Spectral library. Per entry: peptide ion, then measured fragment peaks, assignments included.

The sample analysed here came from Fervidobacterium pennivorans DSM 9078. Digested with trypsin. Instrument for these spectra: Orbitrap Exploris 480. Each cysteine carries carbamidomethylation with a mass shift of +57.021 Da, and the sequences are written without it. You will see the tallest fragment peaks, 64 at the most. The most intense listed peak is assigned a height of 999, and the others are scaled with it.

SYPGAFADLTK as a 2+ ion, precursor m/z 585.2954
120.0807	474	Imm-F
127.0866	72	internal PG-CO
129.1021	419	y1-H2O
130.0650	108	?
130.0863	114	y1-NH3
136.0756	280	Imm-Y
141.0656	65	?
147.1128	220	y1
155.0812	250	internal PG
158.0925	142	?
175.1188	85	?
177.1025	122	?
183.1136	44	?
185.1646	119	?
186.0880	94	?
187.1440	173	?
191.1176	43	internal AF-CO
199.1807	52	?
201.1230	76	?
205.0975	74	?
211.1435	60	?
213.1596	99	?
217.1348	90	?
219.1134	58	internal AF
223.1076	999	a2
226.1181	164	internal PGA
226.5611	312	?
230.1525	60	y2-H2O
244.1661	97	?
248.1609	138	y2
251.1021	97	b2
292.1653	50	?
320.1234	75	?
333.1559	47	?
334.1399	46	internal FAD
345.1919	48	?
361.2465	130	y3
373.1863	72	internal PGAF
376.1950	46	?
416.2292	45	?
444.2326	52	?
460.2468	542	y9++
476.2713	54	y4
513.2465	45	?
539.3215	47	?
541.2466	46	?
547.3056	93	y5
559.2501	187	internal PGAFAD
694.3752	150	y6
736.3431	120	?
755.3740	47	?
765.4147	190	y7
773.3986	68	?
780.3464	63	?
796.3513	46	?
822.4342	556	y8
837.3599	65	?
838.4738	131	?
843.4514	51	?
901.4824	48	y9-H2O
919.4873	396	y9
925.3936	50	?
964.4580	56	?
985.5335	106	?
Chance of being right: 99%

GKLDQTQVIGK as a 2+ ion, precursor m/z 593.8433
129.1022	999	y1-H2O
130.0864	73	y1-NH3
139.0861	24	?
141.1022	59	?
147.1127	136	y1
168.1130	19	b2-H2O
169.0970	77	b2-NH3
186.1237	571	b2
187.1077	26	y2-NH3
197.1647	36	?
204.1343	527	y2
226.5596	64	?
230.1135	38	internal QT
241.1538	25	?
244.0928	30	internal DQ
270.1814	39	internal VIG
281.1973	146	b3-H2O
299.2077	135	b3
317.2184	202	y3
329.1825	40	internal TQV
341.1455	19	?
357.1761	26	internal LDQ
358.1743	21	internal QTQ
377.2000	19	b7-H2O++
414.2336	65	b4
416.2858	86	y4
440.2137	35	?
442.2665	19	internal TQVI
455.1914	26	?
457.2430	25	internal QTQV
458.2303	19	?
473.1991	48	internal DQTQ
542.2962	29	b5
544.3529	34	?
555.2426	18	?
565.3340	55	y10++
570.3253	19	?
572.2673	77	?
585.3353	36	precursor-NH3++
586.2852	34	?
625.3318	21	b6-H2O
643.3420	23	b6
645.3928	99	y6
660.3699	20	?
667.3441	31	?
668.3290	26	?
685.3515	78	?
753.3964	21	b7-H2O
754.3796	27	b7-NH3
755.4449	22	y7-H2O
756.4236	45	y7-NH3
771.3996	95	b7
773.4519	95	y7
798.4368	26	?
835.4302	20	?
842.4727	31	a8
852.4575	34	b8-H2O
853.4455	45	b8-NH3
870.4679	174	b8
888.4778	324	y8
966.5293	19	b9-NH3
983.5513	87	b9
1001.5624	335	y9
1003.5808	23	?
Chance of being right: 99%

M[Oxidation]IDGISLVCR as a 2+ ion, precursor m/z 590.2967
120.0806	424	?
129.1020	618	?
130.0862	70	?
136.0754	999	?
143.1172	61	?
147.1124	155	?
156.0762	112	?
157.1329	67	?
159.0764	83	?
169.1332	358	?
173.1284	79	?
175.1186	289	y1
183.1480	66	?
185.1286	62	?
185.1642	92	?
186.1233	54	?
187.1441	99	?
197.1280	56	b2-CH4SO
201.1232	107	?
213.1599	90	?
215.1391	86	?
217.1365	224	?
223.0748	107	?
226.5411	96	?
231.1483	62	?
233.1306	610	a2
235.1437	680	?
240.1342	59	?
243.1085	70	?
261.1257	126	b2
263.1385	375	?
276.1667	258	?
312.1548	76	b3-CH4SO
330.1426	87	?
391.1957	93	?
402.2446	97	?
443.1866	75	?
469.2247	116	?
507.2176	80	?
522.2352	60	?
554.2533	86	?
588.3240	230	?
625.2946	116	?
634.3320	301	y5
677.3256	172	?
683.4086	78	?
685.2930	92	?
717.3644	169	?
747.4234	54	y6
804.4384	274	y7
818.4144	450	?
840.3862	128	?
852.4781	64	?
860.5368	59	?
870.3750	126	?
901.4637	65	y8-H2O
917.4825	682	?
919.4663	524	y8
937.4360	140	?
965.4885	76	?
971.4219	75	?
1016.5482	62	?
1042.5382	125	?
1066.5200	54	?
Chance of being right: 99%